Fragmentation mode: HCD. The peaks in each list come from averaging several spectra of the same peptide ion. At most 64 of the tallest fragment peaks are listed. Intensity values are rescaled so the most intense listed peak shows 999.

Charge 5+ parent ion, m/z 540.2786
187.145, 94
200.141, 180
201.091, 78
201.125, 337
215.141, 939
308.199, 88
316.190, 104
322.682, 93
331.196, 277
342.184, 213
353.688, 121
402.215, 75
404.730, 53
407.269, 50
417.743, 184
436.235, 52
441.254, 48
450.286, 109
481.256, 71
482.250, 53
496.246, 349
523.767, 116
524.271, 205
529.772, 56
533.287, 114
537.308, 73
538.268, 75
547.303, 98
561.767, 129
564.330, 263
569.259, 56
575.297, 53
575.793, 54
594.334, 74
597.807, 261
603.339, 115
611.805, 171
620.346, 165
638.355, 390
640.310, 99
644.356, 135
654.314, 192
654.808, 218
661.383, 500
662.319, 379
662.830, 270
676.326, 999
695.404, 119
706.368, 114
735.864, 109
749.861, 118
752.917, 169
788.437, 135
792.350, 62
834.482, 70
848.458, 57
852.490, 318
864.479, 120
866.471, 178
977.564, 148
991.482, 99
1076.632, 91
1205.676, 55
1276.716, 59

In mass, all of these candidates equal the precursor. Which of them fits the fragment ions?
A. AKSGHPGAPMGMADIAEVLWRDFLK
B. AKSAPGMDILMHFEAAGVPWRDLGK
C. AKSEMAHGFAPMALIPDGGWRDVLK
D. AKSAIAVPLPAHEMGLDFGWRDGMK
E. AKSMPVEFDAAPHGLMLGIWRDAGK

The answer is AKSGHPGAPMGMADIAEVLWRDFLK, option A. Number of matched b and y ions: 18 for A, 2 for B, 3 for C, 1 for D and 1 for E.

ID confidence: firm, 99%
Peak annotations: 200.141 b2 | 353.688 b8(2+) | 402.215 b9(2+) | 407.269 y3 | 481.256 b5 | 496.246 b11(2+) | 561.767 b12(2+) | 594.334 y9-H2O(2+) | 603.339 y9(2+) | 695.404 y11(2+) | 706.368 b8 | 752.917 y12(2+) | 788.437 y13(2+) | 864.479 y6 | 977.564 y7 | 991.482 b11 | 1076.632 y8 | 1205.676 y9 | 1276.716 y10